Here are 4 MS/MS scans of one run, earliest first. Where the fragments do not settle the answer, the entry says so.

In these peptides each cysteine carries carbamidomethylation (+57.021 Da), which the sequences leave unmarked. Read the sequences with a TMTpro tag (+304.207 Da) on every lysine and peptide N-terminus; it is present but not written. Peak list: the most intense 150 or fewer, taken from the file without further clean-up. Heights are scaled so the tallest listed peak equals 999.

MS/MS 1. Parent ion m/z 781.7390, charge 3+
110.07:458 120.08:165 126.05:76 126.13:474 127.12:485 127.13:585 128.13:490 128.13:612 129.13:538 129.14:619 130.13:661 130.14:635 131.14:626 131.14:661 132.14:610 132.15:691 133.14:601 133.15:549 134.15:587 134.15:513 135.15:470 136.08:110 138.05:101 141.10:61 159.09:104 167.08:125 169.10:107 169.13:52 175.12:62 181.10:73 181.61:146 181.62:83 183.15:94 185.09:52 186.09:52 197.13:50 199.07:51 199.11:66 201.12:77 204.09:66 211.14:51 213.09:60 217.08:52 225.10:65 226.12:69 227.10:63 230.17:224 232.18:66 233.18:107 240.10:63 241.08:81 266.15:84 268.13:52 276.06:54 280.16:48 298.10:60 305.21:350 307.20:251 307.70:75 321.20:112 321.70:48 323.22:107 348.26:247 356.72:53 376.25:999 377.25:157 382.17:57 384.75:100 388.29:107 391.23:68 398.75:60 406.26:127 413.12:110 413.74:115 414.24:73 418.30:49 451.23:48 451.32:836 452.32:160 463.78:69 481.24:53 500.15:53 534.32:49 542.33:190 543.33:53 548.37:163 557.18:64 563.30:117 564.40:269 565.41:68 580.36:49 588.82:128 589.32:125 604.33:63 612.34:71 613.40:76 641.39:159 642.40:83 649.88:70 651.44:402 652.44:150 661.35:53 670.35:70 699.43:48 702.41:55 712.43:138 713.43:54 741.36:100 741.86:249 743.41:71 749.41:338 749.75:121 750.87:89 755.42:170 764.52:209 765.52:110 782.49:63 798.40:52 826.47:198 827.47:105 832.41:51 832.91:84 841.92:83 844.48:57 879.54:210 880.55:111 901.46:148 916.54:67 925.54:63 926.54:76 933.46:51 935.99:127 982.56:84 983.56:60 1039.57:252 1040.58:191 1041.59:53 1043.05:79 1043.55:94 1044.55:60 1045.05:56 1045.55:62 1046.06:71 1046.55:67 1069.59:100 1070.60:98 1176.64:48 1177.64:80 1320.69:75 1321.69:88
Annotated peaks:
y1+ +K: 451.32
y2+ +L: 564.40
y3+ +S: 651.44
y4+ +L: 764.52
y5+ +D: 879.54
y6+ +C: 1039.57
y7+ +H: 1176.64
y7++: 588.82
y9+ +GS: 1320.69
b1+ +A: 376.25
b3-H3PO4+: 542.33
b4-H3PO4+: 641.39
b5-H3PO4+: 712.43
b6-H3PO4+: 826.47
b7-H3PO4+: 925.54
b8-H3PO4+: 982.56
b9-H3PO4+: 1069.59
b12-H3PO4++: 741.36
a1+: 348.26
int. AN: 186.09
int. LS: 201.12
int. SH: 225.10
int. CD: 276.06
int. HC: 298.10
int. HCD: 413.12
int. SHCD: 500.15
immonium H: 110.07
whole tag: 305.21
tag reporter: 126.13
tag reporter: 127.12
tag reporter: 127.13
tag reporter: 128.13
tag reporter: 128.13
tag reporter: 129.13
tag reporter: 129.14
tag reporter: 130.13
tag reporter: 130.14
tag reporter: 131.14
tag reporter: 131.14
tag reporter: 132.14
tag reporter: 132.15
tag reporter: 133.14
tag reporter: 133.15
tag reporter: 134.15
tag reporter: 134.15
tag reporter: 135.15
b1+ isotope: 377.25
y1+ isotope: 452.32
b3-H3PO4+ isotope: 543.33
y2+ isotope: 565.41
y7++ isotope: 589.32
b4-H3PO4+ isotope: 642.40
y3+ isotope: 652.44
b5-H3PO4+ isotope: 713.43
y4+ isotope: 765.52
b6-H3PO4+ isotope: 827.47
y5+ isotope: 880.55
b8-H3PO4+ isotope: 983.56
y6+ isotope: 1040.58
y6+ 2nd isotope: 1041.59
b9-H3PO4+ isotope: 1070.60
y9+ isotope: 1321.69
Interpretation: APS(+79.97)VANVGSHCDLSLK
Reliability: 0.99
Elemental formula: C85[13C]14H166N23[15N]4O33PS
Mass error: +0.0 ppm
Backbone bonds with an ion: 9 of 15
Species: Homo sapiens
Observed mass: 2342.195 Da

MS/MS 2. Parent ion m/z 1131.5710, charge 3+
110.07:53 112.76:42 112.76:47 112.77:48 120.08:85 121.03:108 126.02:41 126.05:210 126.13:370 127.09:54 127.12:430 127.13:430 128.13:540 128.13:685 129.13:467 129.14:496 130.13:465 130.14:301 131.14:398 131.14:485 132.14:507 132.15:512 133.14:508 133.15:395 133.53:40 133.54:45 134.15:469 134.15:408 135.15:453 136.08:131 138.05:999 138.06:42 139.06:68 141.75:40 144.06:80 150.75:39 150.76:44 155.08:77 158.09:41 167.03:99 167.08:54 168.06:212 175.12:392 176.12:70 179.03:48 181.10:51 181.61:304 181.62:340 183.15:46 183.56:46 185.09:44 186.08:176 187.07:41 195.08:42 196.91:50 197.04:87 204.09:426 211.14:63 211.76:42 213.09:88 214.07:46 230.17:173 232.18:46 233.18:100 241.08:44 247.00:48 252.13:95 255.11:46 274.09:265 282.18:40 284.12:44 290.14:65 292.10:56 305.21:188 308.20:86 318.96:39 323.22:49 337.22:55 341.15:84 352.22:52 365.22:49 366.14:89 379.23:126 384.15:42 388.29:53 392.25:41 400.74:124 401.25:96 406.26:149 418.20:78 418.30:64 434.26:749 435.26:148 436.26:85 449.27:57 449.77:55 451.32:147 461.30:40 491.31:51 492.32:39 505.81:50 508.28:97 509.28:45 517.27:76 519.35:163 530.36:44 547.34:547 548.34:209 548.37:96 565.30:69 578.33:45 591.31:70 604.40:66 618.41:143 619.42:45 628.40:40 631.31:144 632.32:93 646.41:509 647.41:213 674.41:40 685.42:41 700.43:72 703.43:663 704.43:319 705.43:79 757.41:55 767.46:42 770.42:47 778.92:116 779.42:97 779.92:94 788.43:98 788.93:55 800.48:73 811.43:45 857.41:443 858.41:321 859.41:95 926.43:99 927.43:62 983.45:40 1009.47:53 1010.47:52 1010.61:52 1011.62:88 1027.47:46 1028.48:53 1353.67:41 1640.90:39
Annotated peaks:
y1+ +R: 175.12
y2+ +D: 290.14
y3+ +Q: 418.20
y4+ +V: 517.27
y5+ +N: 631.31
y7+ +PE: 857.41
b1+ +E: 434.26
b2+ +L: 547.34
b3+ +V: 646.41
b4+ +G: 703.43
b5+ +P: 800.48
b7+ +PL: 1010.61
y1-NH3+: 158.09
y8-H3PO4+: 926.43
y9-H3PO4+: 1027.47
y11-H3PO4++: 778.92
b3-H2O+: 628.40
b4-H2O+: 685.42
a1+: 406.26
a2+: 519.35
a3+: 618.41
int. GPP: 252.13
int. PLA: 282.18
int. PPL: 308.20
int. PEN: 341.15
int. GPPL: 365.22
int. PPLA: 379.23
int. PPLAE: 508.28
immonium F: 120.08
whole tag: 305.21
tag reporter: 126.13
tag reporter: 127.12
tag reporter: 127.13
tag reporter: 128.13
tag reporter: 128.13
tag reporter: 129.13
tag reporter: 129.14
tag reporter: 130.13
tag reporter: 130.14
tag reporter: 131.14
tag reporter: 131.14
tag reporter: 132.14
tag reporter: 132.15
tag reporter: 133.14
tag reporter: 133.15
tag reporter: 134.15
tag reporter: 134.15
tag reporter: 135.15
y1+ isotope: 176.12
b1+ isotope: 435.26
int. PPLAE isotope: 509.28
b2+ isotope: 548.34
a3+ isotope: 619.42
y5+ isotope: 632.32
b3+ isotope: 647.41
b4+ isotope: 704.43
b4+ 2nd isotope: 705.43
y11-H3PO4++ isotope: 779.42
y11-H3PO4++ 2nd isotope: 779.92
y7+ isotope: 858.41
y7+ 2nd isotope: 859.41
y8-H3PO4+ isotope: 927.43
y9-H3PO4+ isotope: 1028.48
Interpretation: ELVGPPLAETVFT(+79.97)PKTS(+79.97)PENVQDR
Reliability: 0.75
Lower-ranked matches: ELVGPPLAET(+79.97)VFTPKTS(+79.97)PENVQDR (prob. 0.20)
The site of the modification is ambiguous.
Species: Homo sapiens
Observed mass: 3391.691 Da

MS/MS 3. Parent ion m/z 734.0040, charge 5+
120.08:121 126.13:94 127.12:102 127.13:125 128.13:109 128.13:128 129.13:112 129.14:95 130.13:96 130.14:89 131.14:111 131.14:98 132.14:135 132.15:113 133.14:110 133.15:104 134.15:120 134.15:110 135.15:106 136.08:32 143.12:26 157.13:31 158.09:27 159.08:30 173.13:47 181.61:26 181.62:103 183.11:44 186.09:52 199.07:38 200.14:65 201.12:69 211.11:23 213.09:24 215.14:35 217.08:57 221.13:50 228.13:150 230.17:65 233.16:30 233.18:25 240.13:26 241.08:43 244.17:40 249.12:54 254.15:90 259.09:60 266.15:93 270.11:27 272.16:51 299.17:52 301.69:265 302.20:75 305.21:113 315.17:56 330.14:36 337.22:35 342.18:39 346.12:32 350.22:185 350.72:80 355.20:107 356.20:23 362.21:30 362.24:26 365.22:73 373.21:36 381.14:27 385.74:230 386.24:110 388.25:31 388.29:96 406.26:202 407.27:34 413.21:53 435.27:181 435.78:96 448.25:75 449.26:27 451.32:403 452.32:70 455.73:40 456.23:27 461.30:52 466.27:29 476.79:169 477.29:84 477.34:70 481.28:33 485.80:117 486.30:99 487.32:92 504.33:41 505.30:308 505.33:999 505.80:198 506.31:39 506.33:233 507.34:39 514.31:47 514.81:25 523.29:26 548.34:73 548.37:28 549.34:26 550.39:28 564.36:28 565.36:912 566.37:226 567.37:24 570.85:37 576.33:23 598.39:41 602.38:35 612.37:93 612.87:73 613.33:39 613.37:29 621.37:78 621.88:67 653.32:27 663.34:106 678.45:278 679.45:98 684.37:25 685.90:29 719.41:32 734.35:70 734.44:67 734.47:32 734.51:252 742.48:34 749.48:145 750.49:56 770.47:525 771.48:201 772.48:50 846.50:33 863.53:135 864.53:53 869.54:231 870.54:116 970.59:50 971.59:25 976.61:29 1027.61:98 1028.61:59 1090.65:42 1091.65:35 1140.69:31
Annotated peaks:
y1+ +K: 451.32
y2+ +N: 565.36
y3+ +I: 678.45
y4+ +A: 749.48
y5+ +N: 863.53
y6+ +L: 976.61
y7+ +N: 1090.65
b1+ +T: 406.26
b2+ +V: 505.33
b3+ +P: 602.38
b5+ +PA: 770.47
b6+ +V: 869.54
b7+ +T: 970.59
b8+ +G: 1027.61
b9+ +I: 1140.69
y2-NH3+: 548.34
y5-NH3+: 846.50
b2-H2O+: 487.32
a2+: 477.34
a5+: 742.48
int. GQ-CO: 158.09
int. TG: 159.08
int. VT-CO: 173.13
int. VT-H2O: 183.11
int. GQ: 186.09
int. SE-H2O: 199.07
int. IN-CO: 200.14
int. VT: 201.12
int. IT: 215.14
int. SE: 217.08
int. TF-CO: 221.13
int. IN: 228.13
int. EE-H2O: 241.08
int. TF: 249.12
int. AVT-H2O: 254.15
int. EE: 259.09
int. PPA: 266.15
int. AVT: 272.16
int. LNA: 299.17
int. SIN: 315.17
int. SGGQ: 330.14
int. NLN: 342.18
int. SEE: 346.12
int. ITF: 362.21
int. VPPA: 365.22
int. TGIT: 373.21
int. NLNA: 413.21
int. PPAVT: 466.27
int. PPAVTG: 523.29
immonium F: 120.08
whole tag: 305.21
tag reporter: 126.13
tag reporter: 127.12
tag reporter: 127.13
tag reporter: 128.13
tag reporter: 128.13
tag reporter: 129.13
tag reporter: 129.14
tag reporter: 130.13
tag reporter: 130.14
tag reporter: 131.14
tag reporter: 131.14
tag reporter: 132.14
tag reporter: 132.15
tag reporter: 133.14
tag reporter: 133.15
tag reporter: 134.15
tag reporter: 134.15
tag reporter: 135.15
b1+ isotope: 407.27
y1+ isotope: 452.32
b2+ isotope: 506.33
b2+ 2nd isotope: 507.34
y2-NH3+ isotope: 549.34
y2+ isotope: 566.37
y2+ 2nd isotope: 567.37
y3+ isotope: 679.45
y4+ isotope: 750.49
b5+ isotope: 771.48
b5+ 2nd isotope: 772.48
y5+ isotope: 864.53
b6+ isotope: 870.54
b7+ isotope: 971.59
b8+ isotope: 1028.61
y7+ isotope: 1091.65
Interpretation: TVPPAVTGITFLSGGQSEEEASINLNAINK
Reliability: 0.99
Elemental formula: C149[13C]14H267N37[15N]4O53
Mass error: +0.7 ppm
Backbone bonds with an ion: 15 of 29
Species: Homo sapiens
Observed mass: 3664.984 Da

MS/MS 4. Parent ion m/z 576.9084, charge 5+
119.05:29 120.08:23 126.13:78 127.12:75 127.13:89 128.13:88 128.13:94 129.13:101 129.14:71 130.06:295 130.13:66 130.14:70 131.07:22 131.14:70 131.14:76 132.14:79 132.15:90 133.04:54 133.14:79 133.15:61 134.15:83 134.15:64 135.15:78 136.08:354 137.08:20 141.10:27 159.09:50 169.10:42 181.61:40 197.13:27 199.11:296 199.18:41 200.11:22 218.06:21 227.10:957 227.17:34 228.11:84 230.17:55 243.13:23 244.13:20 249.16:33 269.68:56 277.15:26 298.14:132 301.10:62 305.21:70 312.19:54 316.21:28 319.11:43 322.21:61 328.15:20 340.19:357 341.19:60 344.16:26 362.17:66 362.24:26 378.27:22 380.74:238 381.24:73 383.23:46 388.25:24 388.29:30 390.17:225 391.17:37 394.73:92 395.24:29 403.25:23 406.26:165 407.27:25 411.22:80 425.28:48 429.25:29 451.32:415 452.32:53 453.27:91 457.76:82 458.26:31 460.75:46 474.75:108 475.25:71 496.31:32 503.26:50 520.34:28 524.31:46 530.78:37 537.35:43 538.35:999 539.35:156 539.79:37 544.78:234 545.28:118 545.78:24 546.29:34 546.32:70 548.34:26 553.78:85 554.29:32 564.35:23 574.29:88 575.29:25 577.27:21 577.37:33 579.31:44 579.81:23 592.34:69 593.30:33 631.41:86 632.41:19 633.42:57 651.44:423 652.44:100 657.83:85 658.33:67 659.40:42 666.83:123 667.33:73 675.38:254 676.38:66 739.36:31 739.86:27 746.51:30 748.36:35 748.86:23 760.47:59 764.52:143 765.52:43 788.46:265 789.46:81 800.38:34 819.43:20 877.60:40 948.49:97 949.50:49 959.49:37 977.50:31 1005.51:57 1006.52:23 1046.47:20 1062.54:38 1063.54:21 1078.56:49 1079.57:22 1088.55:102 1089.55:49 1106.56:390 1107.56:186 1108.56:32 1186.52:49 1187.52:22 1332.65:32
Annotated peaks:
y1+ +K: 451.32
y2+ +S: 538.35
y2++: 269.68
y3+ +L: 651.44
y4+ +I: 764.52
y5+ +I: 877.60
b1+ +T: 406.26
b2+ +W: 592.34
b5+ +T(+79.97)LC: 1046.47
y2-H2O+: 520.34
y3-H2O+: 633.42
y4-H2O+: 746.51
b3-H3PO4+: 675.38
b4-H3PO4+: 788.46
b5-H3PO4+: 948.49
b6-H3PO4+: 1005.51
b7-H3PO4+: 1106.56
b7-H2O+: 1186.52
b9-H3PO4+: 1332.65
a1+: 378.27
a2+: 564.35
int. AP-CO: 141.10
int. AP: 169.10
int. TP: 199.11
int. II-CO: 199.18
int. CG: 218.06
int. PE: 227.10
int. II: 227.17
int. EI: 243.13
int. YL-CO: 249.16
int. YL: 277.15
int. APE: 298.14
int. CGT-H2O: 301.10
int. CGT: 319.11
int. TPE: 328.15
int. PEI: 340.19
int. PEY: 390.17
int. LAPE: 411.22
int. PEII: 453.27
int. PEYLA: 574.29
immonium C(cam): 133.04
immonium Y: 136.08
immonium W: 159.09
whole tag: 305.21
tag reporter: 126.13
tag reporter: 127.12
tag reporter: 127.13
tag reporter: 128.13
tag reporter: 128.13
tag reporter: 129.13
tag reporter: 129.14
tag reporter: 130.13
tag reporter: 130.14
tag reporter: 131.14
tag reporter: 131.14
tag reporter: 132.14
tag reporter: 132.15
tag reporter: 133.14
tag reporter: 133.15
tag reporter: 134.15
tag reporter: 134.15
tag reporter: 135.15
immonium Y isotope: 137.08
int. TP isotope: 200.11
int. PE isotope: 228.11
int. PEI isotope: 341.19
int. PEY isotope: 391.17
b1+ isotope: 407.27
y1+ isotope: 452.32
y2+ isotope: 539.35
int. PEYLA isotope: 575.29
y3+ isotope: 652.44
b3-H3PO4+ isotope: 676.38
y4+ isotope: 765.52
b4-H3PO4+ isotope: 789.46
b5-H3PO4+ isotope: 949.50
b6-H3PO4+ isotope: 1006.52
b7-H3PO4+ isotope: 1107.56
b7-H3PO4+ 2nd isotope: 1108.56
b7-H2O+ isotope: 1187.52
Interpretation: TWT(+79.97)LCGTPEYLAPEIILSK
Reliability: 0.99
Elemental formula: C117[13C]14H209N24[15N]4O39PS
Mass error: +0.5 ppm
Backbone bonds with an ion: 8 of 18
Observed mass: 2879.506 Da

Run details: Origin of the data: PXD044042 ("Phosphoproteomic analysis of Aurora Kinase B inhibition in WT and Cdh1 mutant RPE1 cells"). Taxon: Homo sapiens. The study asks how inhibition of Aurora kinase B with barasertib changes protein phosphorylation in wild-type and Cdh1 mutant RPE1 cells. Conditions were multiplexed with TMT16 labelling, and phosphopeptides were enriched and analysed; both runs hold the pooled labelled mix. Sample conditions: strain: RPE1; material: cells; tmt mix: wild type and Cdh1 mutant, barasertib and untreated. Proteolysis: trypsin. Fragmentation was carried out by HCD, with Orbitrap Eclipse as the instrument.